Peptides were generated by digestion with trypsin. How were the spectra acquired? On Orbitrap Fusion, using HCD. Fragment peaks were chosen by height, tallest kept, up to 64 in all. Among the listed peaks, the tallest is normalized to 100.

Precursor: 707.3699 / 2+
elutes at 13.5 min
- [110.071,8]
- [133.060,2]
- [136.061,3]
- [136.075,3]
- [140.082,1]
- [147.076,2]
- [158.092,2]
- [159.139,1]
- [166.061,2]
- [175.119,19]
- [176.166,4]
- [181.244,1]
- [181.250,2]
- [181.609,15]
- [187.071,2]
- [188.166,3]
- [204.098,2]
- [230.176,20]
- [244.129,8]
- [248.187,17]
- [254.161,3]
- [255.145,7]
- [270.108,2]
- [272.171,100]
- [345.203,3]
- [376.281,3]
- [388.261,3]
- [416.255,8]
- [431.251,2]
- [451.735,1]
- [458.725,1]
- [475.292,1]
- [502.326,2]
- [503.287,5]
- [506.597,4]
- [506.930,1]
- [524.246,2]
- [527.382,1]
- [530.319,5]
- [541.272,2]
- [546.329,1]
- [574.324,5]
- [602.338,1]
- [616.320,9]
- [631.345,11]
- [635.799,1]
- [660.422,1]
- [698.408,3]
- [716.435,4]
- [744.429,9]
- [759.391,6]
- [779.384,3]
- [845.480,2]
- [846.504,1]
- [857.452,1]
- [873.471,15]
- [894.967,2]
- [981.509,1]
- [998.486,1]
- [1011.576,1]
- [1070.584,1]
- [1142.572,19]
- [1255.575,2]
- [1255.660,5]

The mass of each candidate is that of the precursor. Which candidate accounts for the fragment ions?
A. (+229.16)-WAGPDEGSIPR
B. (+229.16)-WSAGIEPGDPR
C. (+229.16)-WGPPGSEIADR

Option B. Count the b and y ions that match: 5 for A, 11 for B and 3 for C.

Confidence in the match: 0.99
Labelled peaks:
y1 175.12
y2 272.17
y5 541.27
y10 998.49
b1 416.26
b2 503.29
b3 574.32
b4 631.35
b5 744.43
b6 873.47
b9 1142.57
y1-NH3 158.09
y2-H2O 254.16
y2-NH3 255.15
y5-NH3 524.25
a1 388.26
a2 475.29
a3 546.33
a5 716.44
a6 845.48
int(PGD) 270.11